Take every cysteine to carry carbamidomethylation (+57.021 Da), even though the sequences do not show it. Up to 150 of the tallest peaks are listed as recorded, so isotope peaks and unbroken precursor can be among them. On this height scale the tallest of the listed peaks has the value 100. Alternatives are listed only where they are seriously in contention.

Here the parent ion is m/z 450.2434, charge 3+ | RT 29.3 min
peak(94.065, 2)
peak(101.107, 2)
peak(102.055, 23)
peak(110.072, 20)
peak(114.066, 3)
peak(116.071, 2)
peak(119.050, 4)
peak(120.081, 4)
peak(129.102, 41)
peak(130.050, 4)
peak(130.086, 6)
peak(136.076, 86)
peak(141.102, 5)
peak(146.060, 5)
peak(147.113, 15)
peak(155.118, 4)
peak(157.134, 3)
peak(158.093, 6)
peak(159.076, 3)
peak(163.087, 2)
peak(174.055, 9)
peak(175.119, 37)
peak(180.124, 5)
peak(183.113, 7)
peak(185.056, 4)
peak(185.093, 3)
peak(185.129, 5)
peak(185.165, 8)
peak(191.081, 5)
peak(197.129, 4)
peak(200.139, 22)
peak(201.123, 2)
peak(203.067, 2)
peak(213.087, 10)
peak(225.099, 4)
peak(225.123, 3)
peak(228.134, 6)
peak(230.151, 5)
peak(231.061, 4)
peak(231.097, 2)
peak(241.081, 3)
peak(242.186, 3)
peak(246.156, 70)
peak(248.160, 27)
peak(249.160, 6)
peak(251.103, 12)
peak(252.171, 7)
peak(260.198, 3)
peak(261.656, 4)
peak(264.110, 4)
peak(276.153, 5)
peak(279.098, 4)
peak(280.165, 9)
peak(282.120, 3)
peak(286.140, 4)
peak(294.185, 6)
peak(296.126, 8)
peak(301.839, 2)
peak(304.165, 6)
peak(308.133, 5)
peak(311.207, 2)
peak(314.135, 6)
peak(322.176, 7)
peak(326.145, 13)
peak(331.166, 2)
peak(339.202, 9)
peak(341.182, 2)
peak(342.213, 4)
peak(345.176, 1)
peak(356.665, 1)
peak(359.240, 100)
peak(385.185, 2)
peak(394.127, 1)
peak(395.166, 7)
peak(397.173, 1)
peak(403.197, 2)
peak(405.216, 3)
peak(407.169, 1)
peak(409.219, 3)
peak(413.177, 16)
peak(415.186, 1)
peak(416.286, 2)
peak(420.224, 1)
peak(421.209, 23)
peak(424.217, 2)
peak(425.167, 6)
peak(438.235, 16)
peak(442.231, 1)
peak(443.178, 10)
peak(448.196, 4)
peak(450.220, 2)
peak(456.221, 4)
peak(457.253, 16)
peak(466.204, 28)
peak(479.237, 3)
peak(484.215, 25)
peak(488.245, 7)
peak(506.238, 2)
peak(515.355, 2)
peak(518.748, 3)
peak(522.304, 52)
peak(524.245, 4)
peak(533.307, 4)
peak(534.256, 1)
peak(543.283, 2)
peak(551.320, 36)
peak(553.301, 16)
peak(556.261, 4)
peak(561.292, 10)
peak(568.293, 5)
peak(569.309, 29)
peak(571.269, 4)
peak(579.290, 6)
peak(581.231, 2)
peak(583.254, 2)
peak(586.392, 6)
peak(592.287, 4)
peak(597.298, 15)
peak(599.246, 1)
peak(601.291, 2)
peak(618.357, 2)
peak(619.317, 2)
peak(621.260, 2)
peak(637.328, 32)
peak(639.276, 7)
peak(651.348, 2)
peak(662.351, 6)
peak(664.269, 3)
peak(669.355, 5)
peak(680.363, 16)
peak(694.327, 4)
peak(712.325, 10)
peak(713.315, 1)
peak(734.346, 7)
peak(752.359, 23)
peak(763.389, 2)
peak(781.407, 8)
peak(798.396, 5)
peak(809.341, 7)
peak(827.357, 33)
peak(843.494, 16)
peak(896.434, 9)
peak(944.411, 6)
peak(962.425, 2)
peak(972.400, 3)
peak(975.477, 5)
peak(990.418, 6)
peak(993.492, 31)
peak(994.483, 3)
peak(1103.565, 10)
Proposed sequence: NLKPDTEIW[+3.9949]TK
Chance of being right: 90%
PTMs: oxidation to kynurenine on W9 | Formula: C60H97N15O20 | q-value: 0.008 | Source protein: CENP-V/GFA domain-containing protein (SMACR_06573, A0A8S8ZSD7) | Residues: 108-118 | Protein's organism: Sordaria macrospora
Assignments: imm. K = 101.11; imm. E = 102.06; y2-NH3(2+) = 116.07; y1-H2O = 129.10; y1-NH3 = 130.09; y1 = 147.11; a2 = 200.14; b2 = 228.13; y2-H2O = 230.15; y2 = 248.16; internal-PDT-H2O = 296.13; internal-PDT = 314.14; b3-NH3 = 339.20; internal-KPD = 341.18; internal-IW[+3.9949]T = 405.22; y3-H2O = 420.22; y3-NH3 = 421.21; y3 = 438.24; internal-KPDT = 442.23; internal-PDTE = 443.18; y8-H2O(2+) = 488.25; y4-H2O = 533.31; internal-TEIW[+3.9949] = 534.26; y4 = 551.32; internal-PDTEI = 556.26; y9(2+) = 561.29; b6-H2O = 651.35; y5-H2O = 662.35; b6 = 669.36; y5 = 680.36; y6-H2O = 763.39; y6 = 781.41; b7 = 798.40; y7 = 896.43; y8-H2O = 975.48; y8 = 993.49; y9-H2O = 1103.57

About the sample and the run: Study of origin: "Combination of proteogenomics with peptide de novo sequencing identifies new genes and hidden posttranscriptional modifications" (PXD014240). Biological source: Sordaria macrospora. For digestion, trypsin was used.